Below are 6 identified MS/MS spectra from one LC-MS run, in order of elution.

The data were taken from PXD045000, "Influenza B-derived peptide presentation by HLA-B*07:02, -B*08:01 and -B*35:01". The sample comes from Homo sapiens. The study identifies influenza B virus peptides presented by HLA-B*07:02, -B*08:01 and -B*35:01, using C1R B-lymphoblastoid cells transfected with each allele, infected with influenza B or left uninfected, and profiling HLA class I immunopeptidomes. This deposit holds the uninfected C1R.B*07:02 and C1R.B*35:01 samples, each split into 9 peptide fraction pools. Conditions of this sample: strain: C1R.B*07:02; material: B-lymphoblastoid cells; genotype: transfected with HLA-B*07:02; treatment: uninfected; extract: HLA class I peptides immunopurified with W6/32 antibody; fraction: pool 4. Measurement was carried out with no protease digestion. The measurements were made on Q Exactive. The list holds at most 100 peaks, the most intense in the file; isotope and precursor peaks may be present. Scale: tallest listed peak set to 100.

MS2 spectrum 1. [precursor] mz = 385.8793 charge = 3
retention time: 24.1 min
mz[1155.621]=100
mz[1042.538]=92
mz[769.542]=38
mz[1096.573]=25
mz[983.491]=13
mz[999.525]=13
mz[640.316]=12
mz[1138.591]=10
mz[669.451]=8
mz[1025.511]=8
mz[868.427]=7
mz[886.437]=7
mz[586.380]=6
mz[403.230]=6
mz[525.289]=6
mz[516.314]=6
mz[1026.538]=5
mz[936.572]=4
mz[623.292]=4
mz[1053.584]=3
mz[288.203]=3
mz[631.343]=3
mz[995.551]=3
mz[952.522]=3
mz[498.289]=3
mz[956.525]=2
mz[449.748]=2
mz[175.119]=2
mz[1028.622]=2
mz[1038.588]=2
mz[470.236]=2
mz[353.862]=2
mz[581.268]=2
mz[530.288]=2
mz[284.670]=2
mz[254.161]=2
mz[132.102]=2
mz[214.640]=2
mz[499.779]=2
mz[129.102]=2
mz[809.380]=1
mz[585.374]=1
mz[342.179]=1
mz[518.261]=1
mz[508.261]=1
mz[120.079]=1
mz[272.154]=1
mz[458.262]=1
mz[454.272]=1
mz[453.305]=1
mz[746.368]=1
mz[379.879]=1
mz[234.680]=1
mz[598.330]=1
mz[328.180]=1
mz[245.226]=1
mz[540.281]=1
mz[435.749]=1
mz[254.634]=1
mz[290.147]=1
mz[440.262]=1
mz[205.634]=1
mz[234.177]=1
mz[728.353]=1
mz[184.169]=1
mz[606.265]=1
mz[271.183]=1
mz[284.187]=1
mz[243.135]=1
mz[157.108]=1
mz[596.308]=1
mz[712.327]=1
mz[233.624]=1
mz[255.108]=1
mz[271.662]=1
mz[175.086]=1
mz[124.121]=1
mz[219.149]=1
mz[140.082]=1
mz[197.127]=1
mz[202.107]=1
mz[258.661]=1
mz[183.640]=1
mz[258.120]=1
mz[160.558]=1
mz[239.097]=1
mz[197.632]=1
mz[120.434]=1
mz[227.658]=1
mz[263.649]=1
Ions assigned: 132.102 = y1 | 205.634 = b3++ | 254.161 = b2 | 254.634 = b4-NH3++ | 258.661 = y4++ | 288.203 = y2 | 379.879 = precursor-H2O+++ | 403.230 = y3 | 508.261 = b4-NH3 | 516.314 = y4 | 525.289 = b4 | 623.292 = b5-NH3 | 631.343 = y5 | 640.316 = b5 | 728.353 = y6-H2O | 746.368 = y6 | 868.427 = b7 | 999.525 = y8 | 1155.621 = precursor
Plausible peptides:
#1 RPRDDLDRL | 90%
Theoretical neutral mass: 1154.6156 Da
Error: +0.4 ppm

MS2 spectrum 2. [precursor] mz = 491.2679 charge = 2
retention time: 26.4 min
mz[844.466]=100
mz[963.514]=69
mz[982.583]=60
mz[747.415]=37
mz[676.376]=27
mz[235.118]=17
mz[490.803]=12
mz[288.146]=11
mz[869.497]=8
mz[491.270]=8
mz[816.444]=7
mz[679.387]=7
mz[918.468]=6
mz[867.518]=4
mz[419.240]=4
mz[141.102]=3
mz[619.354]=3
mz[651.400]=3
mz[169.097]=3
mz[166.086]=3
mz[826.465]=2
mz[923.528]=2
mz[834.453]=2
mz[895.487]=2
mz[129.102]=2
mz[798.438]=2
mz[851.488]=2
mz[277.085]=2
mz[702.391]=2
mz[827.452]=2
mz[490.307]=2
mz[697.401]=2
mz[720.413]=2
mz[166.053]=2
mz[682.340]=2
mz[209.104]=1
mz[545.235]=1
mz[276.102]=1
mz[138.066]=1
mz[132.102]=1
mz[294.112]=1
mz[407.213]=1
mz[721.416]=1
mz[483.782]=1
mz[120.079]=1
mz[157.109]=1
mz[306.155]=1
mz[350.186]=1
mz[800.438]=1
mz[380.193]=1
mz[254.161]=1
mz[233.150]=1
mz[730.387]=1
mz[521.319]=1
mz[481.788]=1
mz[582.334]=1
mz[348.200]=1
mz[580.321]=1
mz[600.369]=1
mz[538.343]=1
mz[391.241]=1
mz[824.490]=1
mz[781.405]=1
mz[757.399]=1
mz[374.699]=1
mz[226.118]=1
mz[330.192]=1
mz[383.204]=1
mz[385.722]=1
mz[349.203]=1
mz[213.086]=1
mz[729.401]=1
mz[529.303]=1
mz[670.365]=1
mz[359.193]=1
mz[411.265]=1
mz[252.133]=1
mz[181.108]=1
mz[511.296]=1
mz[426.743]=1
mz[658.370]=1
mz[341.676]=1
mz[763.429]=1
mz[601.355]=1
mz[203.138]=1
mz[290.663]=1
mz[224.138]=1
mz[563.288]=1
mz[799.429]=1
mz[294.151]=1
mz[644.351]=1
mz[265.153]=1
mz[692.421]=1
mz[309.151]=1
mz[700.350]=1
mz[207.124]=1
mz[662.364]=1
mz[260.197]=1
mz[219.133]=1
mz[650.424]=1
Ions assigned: 120.079 = immonium F | 141.102 = PA-CO internal | 166.086 = y1 | 169.097 = PA internal | 207.124 = a2 | 226.118 = PAG internal | 235.118 = b2 | 254.161 = PR internal | 265.153 = y2 | 288.146 = b3-H2O | 306.155 = b3 | 350.186 = b7-H2O++ | 359.193 = b7++ | 580.321 = PAGPRT internal | 619.354 = y5 | 658.370 = y6-H2O | 676.376 = y6 | 700.350 = b7-NH3 | 729.401 = y7-H2O | 730.387 = y7-NH3 | 747.415 = y7 | 798.438 = b8-H2O | 816.444 = b8 | 844.466 = y8
Plausible peptides:
#1 HPAGPRTVF | 99%
Theoretical neutral mass: 980.5192 Da
Error: +2.1 ppm

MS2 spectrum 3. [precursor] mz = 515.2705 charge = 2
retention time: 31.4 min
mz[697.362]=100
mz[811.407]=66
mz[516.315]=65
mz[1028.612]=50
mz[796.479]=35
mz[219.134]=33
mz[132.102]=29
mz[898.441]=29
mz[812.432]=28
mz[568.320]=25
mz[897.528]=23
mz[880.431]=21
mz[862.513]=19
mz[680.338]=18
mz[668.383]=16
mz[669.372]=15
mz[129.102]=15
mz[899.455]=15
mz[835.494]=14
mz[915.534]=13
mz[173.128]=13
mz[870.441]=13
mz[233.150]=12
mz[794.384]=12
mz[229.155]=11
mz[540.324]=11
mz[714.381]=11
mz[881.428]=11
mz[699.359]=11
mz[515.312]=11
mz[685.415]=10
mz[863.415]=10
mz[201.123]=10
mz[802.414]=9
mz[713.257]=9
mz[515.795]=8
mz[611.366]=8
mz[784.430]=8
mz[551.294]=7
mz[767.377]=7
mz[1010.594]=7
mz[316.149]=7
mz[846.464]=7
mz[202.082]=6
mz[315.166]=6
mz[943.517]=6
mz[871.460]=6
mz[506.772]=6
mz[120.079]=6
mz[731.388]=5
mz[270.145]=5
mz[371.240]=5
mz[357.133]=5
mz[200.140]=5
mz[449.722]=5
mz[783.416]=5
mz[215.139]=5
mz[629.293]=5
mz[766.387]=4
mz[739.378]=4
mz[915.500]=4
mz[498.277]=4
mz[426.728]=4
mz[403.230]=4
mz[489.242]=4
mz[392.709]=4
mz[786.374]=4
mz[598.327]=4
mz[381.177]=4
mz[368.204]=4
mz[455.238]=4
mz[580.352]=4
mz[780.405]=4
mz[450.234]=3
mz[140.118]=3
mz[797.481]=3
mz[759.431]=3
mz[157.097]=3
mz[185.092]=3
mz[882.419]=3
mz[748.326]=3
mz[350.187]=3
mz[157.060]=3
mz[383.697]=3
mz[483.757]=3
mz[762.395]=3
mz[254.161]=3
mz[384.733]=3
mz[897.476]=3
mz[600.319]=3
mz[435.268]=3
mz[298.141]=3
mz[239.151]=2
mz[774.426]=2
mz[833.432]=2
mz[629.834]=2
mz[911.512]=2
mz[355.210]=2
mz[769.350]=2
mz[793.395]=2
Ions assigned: 132.102 = y1 | 201.123 = y2-H2O | 202.082 = NS internal | 219.134 = y2 | 254.161 = PR internal | 315.166 = y3-H2O | 316.149 = y3-NH3 | 368.204 = b3 | 449.722 = b8++ | 455.238 = b4 | 540.324 = a5 | 551.294 = b5-NH3 | 568.320 = b5 | 669.372 = a6 | 680.338 = b6-NH3 | 697.362 = b6 | 783.416 = a7 | 793.395 = b7-H2O | 794.384 = b7-NH3 | 811.407 = b7 | 870.441 = a8 | 880.431 = b8-H2O | 881.428 = b8-H2O isotope | 897.476 = y8-H2O | 898.441 = b8
Plausible peptides:
#1 NPRSLENSL | 99%
Theoretical neutral mass: 1028.5251 Da
Error: +1.3 ppm

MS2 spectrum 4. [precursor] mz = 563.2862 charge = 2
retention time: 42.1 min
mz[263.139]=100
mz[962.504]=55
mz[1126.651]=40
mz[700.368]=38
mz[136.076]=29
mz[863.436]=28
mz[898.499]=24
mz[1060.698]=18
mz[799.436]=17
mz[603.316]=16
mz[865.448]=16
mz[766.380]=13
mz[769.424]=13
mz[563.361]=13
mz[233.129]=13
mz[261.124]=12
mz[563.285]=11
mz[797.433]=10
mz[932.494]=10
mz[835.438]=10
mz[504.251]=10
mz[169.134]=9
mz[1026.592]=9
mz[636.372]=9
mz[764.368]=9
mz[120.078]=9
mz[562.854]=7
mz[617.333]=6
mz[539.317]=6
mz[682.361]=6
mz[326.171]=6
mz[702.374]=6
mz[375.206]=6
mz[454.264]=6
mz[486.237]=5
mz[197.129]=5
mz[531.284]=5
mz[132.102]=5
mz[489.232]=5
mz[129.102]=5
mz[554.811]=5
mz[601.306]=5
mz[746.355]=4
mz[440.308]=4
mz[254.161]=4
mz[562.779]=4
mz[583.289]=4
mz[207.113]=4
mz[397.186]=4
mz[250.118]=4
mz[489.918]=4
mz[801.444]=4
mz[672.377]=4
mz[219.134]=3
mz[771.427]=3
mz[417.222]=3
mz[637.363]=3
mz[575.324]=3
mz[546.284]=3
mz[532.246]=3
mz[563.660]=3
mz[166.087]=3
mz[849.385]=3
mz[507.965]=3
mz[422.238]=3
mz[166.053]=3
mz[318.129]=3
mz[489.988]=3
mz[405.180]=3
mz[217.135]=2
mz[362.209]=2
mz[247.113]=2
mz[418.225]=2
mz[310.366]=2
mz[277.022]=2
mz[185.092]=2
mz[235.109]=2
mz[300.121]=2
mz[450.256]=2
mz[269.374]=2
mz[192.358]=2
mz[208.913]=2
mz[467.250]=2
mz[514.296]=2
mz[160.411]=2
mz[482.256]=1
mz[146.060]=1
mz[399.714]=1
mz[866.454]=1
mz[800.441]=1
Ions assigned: 136.076 = immonium Y | 166.087 = y1 | 169.134 = PV-CO internal | 197.129 = PV internal | 233.129 = a2 | 247.113 = M[Oxidation]V internal | 261.124 = b2 | 263.139 = y2 | 326.171 = PVE internal | 362.209 = y3 | 375.206 = KM[Oxidation]V internal | 405.180 = EKM[Oxidation] internal | 454.264 = PVEK internal | 489.232 = b4 | 504.251 = VEKM[Oxidation] internal | 531.284 = precursor-CH4SO++ | 563.285 = precursor++ | 601.306 = PVEKM[Oxidation] internal | 617.333 = b5 | 700.368 = b6-CH4SO | 746.355 = b6-H2O | 764.368 = b6 | 766.380 = y6 | 799.436 = b7-CH4SO | 800.441 = b7-CH4SO isotope | 835.438 = a7 | 863.436 = b7 | 865.448 = y7 | 866.454 = y7 isotope | 898.499 = y8-CH4SO | 962.504 = y8
Plausible peptides:
#1 YPVEKM[Oxidation]VPF | 99%
Theoretical neutral mass: 1124.5576 Da
Error: +0.2 ppm

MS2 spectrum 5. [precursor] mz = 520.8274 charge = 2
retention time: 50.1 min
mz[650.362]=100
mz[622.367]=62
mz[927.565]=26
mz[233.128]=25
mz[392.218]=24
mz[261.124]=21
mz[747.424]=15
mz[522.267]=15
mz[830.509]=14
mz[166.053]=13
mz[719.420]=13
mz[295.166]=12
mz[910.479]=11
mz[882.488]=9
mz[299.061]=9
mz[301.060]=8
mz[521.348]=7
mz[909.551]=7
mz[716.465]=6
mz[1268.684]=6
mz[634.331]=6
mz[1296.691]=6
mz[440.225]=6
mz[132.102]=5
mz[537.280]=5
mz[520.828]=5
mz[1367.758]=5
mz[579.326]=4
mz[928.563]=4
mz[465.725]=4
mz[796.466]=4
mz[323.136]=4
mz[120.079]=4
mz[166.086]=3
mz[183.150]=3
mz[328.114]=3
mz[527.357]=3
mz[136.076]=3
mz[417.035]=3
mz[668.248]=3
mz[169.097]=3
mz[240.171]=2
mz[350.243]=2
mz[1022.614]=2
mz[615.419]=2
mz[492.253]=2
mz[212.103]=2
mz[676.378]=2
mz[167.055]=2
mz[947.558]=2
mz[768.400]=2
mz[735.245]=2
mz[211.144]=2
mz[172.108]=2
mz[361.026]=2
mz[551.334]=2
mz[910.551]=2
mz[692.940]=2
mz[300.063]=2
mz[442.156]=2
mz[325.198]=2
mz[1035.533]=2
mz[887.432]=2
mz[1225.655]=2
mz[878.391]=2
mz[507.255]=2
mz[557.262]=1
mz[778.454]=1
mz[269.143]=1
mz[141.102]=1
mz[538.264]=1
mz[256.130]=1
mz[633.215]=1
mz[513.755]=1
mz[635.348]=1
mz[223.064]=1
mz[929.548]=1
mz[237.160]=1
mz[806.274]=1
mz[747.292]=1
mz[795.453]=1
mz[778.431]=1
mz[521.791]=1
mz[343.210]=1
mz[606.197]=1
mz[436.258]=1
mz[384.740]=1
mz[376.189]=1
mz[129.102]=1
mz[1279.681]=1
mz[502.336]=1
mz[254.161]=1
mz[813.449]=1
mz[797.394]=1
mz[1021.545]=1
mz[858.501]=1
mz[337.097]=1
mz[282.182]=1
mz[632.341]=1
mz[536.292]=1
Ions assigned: 132.102 = y1 | 183.150 = a2 | 211.144 = b2 | 502.336 = y4 | 520.828 = precursor++ | 615.419 = y5 | 716.465 = y6 | 778.454 = b7-H2O | 796.466 = b7 | 830.509 = y7 | 909.551 = b8 | 910.551 = b8 isotope | 927.565 = y8 | 928.563 = y8 isotope
Plausible peptides:
#1 IPNTIRTLL | 90%
Theoretical neutral mass: 1039.6390 Da
Error: +1.2 ppm
Probable co-eluting peptide: APRDPIPYL/2 at m/z 521.29, with 169.097 = b2 | 295.166 = y2 | 325.198 = b3 | 392.218 = y3 | 440.225 = b4 | 537.280 = b5 | 650.362 = b6 | 910.479 = b8

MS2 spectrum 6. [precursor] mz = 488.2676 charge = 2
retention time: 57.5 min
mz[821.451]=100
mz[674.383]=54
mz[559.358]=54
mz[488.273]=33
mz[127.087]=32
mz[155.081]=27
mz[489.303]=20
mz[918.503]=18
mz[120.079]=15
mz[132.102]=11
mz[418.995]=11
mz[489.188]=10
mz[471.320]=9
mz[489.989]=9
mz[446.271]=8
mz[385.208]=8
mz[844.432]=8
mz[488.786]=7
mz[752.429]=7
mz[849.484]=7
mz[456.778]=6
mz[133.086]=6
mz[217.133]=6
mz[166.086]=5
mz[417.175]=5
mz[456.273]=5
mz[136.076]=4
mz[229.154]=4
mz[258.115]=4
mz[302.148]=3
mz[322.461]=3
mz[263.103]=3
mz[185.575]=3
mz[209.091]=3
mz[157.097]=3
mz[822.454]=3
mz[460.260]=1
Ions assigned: 120.079 = immonium F | 127.087 = a2 | 132.102 = y1 | 155.081 = b2 | 263.103 = FD internal | 302.148 = b3 | 417.175 = b4 | 446.271 = y4 | 559.358 = y5 | 674.383 = y6 | 821.451 = y7 | 822.454 = y7 isotope | 844.432 = b8 | 918.503 = y8
Plausible peptides:
#1 GPFDLRSAL | 99%
Theoretical neutral mass: 974.5185 Da
Error: +2.2 ppm